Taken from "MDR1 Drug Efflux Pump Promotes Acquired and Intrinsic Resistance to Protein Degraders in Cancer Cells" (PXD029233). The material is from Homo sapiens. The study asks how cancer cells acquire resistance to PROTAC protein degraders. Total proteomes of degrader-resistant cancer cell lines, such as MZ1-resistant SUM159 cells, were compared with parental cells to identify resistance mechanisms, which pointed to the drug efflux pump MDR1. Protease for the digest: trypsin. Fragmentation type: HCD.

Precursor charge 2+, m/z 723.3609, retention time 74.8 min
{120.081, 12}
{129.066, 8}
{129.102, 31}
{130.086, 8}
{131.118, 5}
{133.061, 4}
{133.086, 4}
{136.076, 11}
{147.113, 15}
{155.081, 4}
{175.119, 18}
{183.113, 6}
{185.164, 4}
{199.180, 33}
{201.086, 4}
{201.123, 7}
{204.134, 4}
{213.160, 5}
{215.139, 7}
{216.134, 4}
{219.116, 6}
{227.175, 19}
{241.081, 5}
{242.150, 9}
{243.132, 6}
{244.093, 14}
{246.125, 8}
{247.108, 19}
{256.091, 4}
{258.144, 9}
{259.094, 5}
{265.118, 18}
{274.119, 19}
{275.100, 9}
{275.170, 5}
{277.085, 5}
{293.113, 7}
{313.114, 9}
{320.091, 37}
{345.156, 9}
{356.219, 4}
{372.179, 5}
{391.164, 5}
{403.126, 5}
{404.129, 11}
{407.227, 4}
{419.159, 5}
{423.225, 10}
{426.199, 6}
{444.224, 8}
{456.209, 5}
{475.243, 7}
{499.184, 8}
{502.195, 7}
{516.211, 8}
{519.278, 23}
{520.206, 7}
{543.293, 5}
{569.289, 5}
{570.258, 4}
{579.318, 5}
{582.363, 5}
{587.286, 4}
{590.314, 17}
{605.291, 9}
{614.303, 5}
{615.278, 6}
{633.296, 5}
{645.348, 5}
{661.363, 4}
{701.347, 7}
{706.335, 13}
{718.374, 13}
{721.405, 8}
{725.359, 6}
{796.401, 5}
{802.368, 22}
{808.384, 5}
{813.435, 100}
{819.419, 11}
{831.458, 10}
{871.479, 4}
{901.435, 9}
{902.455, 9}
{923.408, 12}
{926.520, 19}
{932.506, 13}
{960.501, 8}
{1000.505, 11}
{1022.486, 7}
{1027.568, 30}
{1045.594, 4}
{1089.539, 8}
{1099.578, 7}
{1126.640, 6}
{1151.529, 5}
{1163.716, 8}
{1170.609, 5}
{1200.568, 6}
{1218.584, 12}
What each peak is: {"175.119": "y1 +R", "475.243": "y3 +YH", "645.348": "y5 +GI", "813.435": "y7 +PA", "407.227": "y7++", "926.520": "y8 +L", "1027.568": "y9 +T", "1126.640": "y10 +V", "320.091": "b3 +GDM[+15.9949]", "419.159": "b4 +V", "520.206": "b5 +T", "633.296": "b6 +L", "796.401": "y7-NH3", "256.091": "b3-CH4SO", "456.209": "b5-CH4SO", "502.195": "b5-H2O", "569.289": "b6-CH4SO", "615.278": "b6-H2O", "391.164": "a4", "242.150": "int. AGI", "136.076": "Imm-Y"}
Sequence: GDM[+15.9949]VTLPAGIYHR (prob. 0.90)
Modifications: oxidation on M3 | Calculated mass: 1444.7133 Da | Mass error: -4.2 ppm | Bonds covered: 7 of 12 | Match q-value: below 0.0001 | Taxon: Homo sapiens | Neutral mass: 1444.707 Da | Order not fixed by the main ion series: G1-M3, P7-A8, G9-I10, Y11-H12
Further peaks fit a co-eluting peptide: LLEEEIQAPTSSK, charge 2, m/z 722.88; its peaks: y1 147.113, b2 227.175, b3 356.219, y5 519.278, y6 590.314, b5 614.303, y7 718.374, y8 831.458, y9 960.501, y10 1089.539, y11 1218.584